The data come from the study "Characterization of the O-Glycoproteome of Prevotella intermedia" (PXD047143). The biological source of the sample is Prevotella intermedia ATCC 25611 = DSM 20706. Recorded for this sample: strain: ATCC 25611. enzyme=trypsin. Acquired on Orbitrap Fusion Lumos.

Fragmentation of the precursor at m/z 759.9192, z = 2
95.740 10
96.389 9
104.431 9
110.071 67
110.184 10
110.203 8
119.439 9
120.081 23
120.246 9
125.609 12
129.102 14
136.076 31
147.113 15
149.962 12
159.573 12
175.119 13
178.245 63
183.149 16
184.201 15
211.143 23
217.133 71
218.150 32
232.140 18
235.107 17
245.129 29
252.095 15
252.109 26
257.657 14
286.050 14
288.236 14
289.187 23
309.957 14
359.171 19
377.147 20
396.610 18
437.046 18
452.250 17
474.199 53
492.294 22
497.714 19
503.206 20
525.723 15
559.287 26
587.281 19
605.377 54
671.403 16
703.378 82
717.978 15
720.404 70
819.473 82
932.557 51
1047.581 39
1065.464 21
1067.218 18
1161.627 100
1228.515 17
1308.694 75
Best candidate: IPFNDIVDIFLGR [99%]
Calculated mass: 1517.8242 Da
Precursor error: -0.2 ppm
Bonds covered: 11 of 12
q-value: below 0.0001
Fragment assignments:
1161.627 y10+
703.378 y12++
819.473 y7+
1308.694 y11+
217.133 internal PF-CO
720.404 y6+
605.377 y5+
474.199 internal PFND
932.557 y8+
1047.581 y9+
245.129 internal PF
559.287 a5+
211.143 b2+
120.081 Imm-F
492.294 y4+
377.147 internal FND
359.171 internal PFN
587.281 b5+
232.140 y2+
183.149 a2+
175.119 y1+